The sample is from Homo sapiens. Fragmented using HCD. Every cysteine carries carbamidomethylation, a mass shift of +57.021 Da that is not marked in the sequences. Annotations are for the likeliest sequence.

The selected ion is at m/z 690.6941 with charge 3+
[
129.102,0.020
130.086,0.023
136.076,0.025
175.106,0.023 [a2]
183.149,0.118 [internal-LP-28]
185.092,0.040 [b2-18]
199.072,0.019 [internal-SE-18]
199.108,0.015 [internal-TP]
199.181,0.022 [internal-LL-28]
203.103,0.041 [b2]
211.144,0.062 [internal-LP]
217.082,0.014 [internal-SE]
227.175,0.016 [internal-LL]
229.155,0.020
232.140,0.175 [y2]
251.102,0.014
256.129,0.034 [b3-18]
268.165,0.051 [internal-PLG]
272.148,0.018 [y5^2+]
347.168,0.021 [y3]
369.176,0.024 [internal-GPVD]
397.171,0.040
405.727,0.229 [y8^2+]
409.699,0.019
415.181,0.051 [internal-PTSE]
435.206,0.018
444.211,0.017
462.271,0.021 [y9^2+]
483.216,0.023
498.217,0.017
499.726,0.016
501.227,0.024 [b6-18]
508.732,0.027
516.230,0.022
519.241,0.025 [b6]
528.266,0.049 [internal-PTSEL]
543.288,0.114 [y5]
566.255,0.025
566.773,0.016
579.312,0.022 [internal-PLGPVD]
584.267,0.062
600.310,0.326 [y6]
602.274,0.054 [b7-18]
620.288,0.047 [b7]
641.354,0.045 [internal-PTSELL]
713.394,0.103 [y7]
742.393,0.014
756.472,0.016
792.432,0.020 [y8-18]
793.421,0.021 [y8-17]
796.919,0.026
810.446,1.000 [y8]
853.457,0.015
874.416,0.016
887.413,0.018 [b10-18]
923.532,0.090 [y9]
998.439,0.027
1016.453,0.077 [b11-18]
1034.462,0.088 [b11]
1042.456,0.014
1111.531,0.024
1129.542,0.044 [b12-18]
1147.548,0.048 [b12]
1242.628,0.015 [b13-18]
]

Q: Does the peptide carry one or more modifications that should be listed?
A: No, there is none to report.

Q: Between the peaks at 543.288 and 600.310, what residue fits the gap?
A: Observed 57.022, residue mass 57.021, matched to glycine (G).

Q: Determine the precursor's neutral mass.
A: Neutral mass = 3 × (m/z − 1.00728) = 2069.060 Da.

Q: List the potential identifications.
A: TTASSATPTSELLPLGPVDGR
Estimated confidence: 0.99
Alternatives: nothing close

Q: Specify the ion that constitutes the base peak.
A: The signal at m/z 810.446 is annotated y8: the last 8 residues (PLGPVDGR), charge 1+.

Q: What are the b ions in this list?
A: b2, b6, b7, b11 and b12.

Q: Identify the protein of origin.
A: Pleckstrin homology domain-containing family G member 5 (PLEKHG5, O94827), residues 791 to 811.